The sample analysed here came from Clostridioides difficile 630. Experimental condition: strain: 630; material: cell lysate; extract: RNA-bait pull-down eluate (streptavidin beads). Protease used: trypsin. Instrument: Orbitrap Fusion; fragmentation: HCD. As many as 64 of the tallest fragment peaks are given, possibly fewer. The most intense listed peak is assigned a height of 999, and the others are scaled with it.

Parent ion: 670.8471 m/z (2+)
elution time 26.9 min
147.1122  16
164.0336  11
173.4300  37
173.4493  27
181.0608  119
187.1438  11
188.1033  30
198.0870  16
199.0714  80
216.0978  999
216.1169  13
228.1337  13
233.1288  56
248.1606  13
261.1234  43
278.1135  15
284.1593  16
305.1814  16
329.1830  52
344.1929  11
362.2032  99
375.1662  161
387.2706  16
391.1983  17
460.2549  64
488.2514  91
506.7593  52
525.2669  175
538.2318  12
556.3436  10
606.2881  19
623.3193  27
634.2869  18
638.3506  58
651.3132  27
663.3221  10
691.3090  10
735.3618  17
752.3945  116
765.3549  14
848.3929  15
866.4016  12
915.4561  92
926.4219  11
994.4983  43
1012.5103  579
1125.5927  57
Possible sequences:
1. SQIPYNIYGGTK 99%
PTMs: none; Monoisotopic mass: 1339.6772 Da; Precursor error: +1.8 ppm; Backbone bonds with an ion: 10 of 11; Source protein: ATP-dependent DNA helicase PcrA (pcrA, Q18D66); Measured neutral mass: 1339.680 Da
Labelled peaks:
216.0978 → b2
1012.5103 → y9
525.2669 → y5
375.1662 → internal PYN
752.3945 → y7
362.2032 → y4
915.4561 → y8
488.2514 → internal IPYN
199.0714 → b2-NH3
638.3506 → y6
1125.5927 → y10
233.1288 → internal PY-CO
329.1830 → b3
506.7593 → y9(2+)
261.1234 → internal PY
994.4983 → y9-H2O
188.1033 → a2
651.3132 → internal PYNIY
735.3618 → y7-NH3
391.1983 → internal YNI
147.1122 → y1
305.1814 → y3
198.0870 → b2-H2O
278.1135 → internal YN
248.1606 → y2
228.1337 → internal NI
344.1929 → y4-H2O